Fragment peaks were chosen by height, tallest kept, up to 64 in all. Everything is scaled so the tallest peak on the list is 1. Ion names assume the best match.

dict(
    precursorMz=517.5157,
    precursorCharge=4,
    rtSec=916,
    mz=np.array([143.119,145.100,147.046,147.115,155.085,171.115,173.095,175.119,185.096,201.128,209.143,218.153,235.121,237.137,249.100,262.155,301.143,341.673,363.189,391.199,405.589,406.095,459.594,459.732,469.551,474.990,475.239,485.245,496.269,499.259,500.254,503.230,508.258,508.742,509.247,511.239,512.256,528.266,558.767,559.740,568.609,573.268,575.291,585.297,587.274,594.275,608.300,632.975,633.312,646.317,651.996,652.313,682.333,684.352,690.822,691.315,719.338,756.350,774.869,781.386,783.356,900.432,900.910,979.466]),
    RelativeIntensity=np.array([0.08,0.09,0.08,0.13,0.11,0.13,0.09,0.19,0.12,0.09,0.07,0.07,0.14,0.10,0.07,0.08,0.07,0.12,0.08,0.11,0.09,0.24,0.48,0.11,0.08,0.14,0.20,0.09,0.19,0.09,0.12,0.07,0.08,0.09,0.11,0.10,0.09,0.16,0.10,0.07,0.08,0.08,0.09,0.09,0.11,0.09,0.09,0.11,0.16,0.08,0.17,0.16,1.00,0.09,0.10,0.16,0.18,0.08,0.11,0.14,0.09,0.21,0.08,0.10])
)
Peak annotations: [(175.119, "y1"), (262.155, "y2"), (391.199, "y3"), (682.333, "y6"), (341.673, "y6++"), (781.386, "y7"), (459.732, "y8++"), (528.266, "y9++"), (690.822, "y12++"), (719.338, "y13++"), (900.432, "y16++"), (632.975, "y17+++"), (651.996, "y18+++"), (171.115, "b2"), (575.291, "b11++"), (511.239, "y4-NH3"), (633.312, "y11-H2O++"), (774.869, "y14-NH3++"), (684.352, "b13-H2O++"), (143.119, "a2")]
Putative peptide: LGPPHQGPPMHHVPGHESR [99%]
PTMs: none; Molecular formula: C90H135N31O24S; Precursor mass error: +15.5 ppm; Share of listed intensity explained: 41%; Backbone bonds with an ion: 12 of 18; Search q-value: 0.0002; Organism: Homo sapiens; Observed mass: 2066.034 Da; Peptide ends: one end was not made by the enzyme; Order not shown by the fragments: P4-Q6, P8-M10, P14-H16

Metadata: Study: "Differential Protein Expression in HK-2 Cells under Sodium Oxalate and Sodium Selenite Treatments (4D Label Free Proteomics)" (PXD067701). Species of origin: Homo sapiens. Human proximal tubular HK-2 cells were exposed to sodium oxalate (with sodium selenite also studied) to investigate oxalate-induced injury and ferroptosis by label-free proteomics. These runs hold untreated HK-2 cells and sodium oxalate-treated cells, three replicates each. The sample: strain: HK-2; material: cells; treatment: sodium oxalate. The protease here was trypsin. The fragmentation method was HCD, and the measurements were made on Q Exactive.